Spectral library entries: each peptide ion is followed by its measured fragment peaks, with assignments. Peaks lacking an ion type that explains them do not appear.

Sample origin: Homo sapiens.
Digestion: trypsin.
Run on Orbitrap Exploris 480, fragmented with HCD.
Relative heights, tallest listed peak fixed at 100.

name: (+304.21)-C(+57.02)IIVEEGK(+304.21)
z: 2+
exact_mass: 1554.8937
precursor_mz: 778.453
MZ: [305.214, 437.249, 451.319, 465.244, 508.340, 550.332, 578.329, 637.383, 691.412, 766.426, 790.480, 865.493, 919.522, 978.577, 1048.565, 1091.662]
int: [62, 15, 44, 70, 50, 22, 75, 39, 100, 75, 64, 53, 47, 36, 34, 18]
annotation: ["tag ion", "a1", "y1", "b1", "y2", "a2", "b2", "y3", "b3", "y4", "b4", "y5", "b5", "y6", "b6", "y7"]
Confidence in the match: near certain

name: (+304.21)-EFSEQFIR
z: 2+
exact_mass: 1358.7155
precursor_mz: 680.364
MZ: [120.081, 158.092, 175.119, 305.214, 406.262, 434.256, 492.208, 563.329, 668.355, 779.402, 797.400, 897.462, 925.457, 926.469, 1055.507, 1072.522]
int: [79, 15, 100, 38, 11, 23, 11, 37, 21, 14, 32, 12, 49, 52, 12, 17]
annotation: ["imm F", "y1-NH3", "y1", "tag ion", "a1", "b1", "int FSEQ", "y4", "b3", "y6", "b4", "a5", "b5", "y7", "b6-NH3", "b6"]
Confidence in the match: near certain

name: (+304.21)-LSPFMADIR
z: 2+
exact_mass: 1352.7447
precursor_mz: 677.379
MZ: [120.081, 158.092, 175.119, 245.128, 271.176, 288.202, 305.214, 390.303, 418.298, 505.330, 562.232, 721.456, 749.450, 849.426, 880.490, 936.458, 1066.554]
int: [5, 3, 22, 2, 6, 100, 8, 5, 14, 14, 5, 2, 12, 8, 4, 7, 18]
annotation: ["imm F", "y1-NH3", "y1", "int PF", "y2-NH3", "y2", "tag ion", "a1", "b1", "b2", "int PFMAD", "a4", "b4", "y7", "b5", "y8", "b7"]
Confidence in the match: near certain

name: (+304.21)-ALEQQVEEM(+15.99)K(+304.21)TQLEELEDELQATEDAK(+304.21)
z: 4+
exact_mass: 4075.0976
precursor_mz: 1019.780
MZ: [305.214, 376.251, 451.319, 522.356, 618.378, 637.383, 766.426, 867.473, 874.494, 905.995, 938.509, 973.561, 1077.093, 1141.610, 1206.134]
int: [41, 14, 100, 34, 15, 25, 21, 32, 17, 17, 25, 14, 14, 13, 18]
annotation: ["tag ion", "b1", "y1", "y2", "b3", "y3", "y4", "y5", "b5", "b10^2+", "y6", "b6", "b13^2+", "b14^2+", "b15^2+"]
Confidence in the match: near certain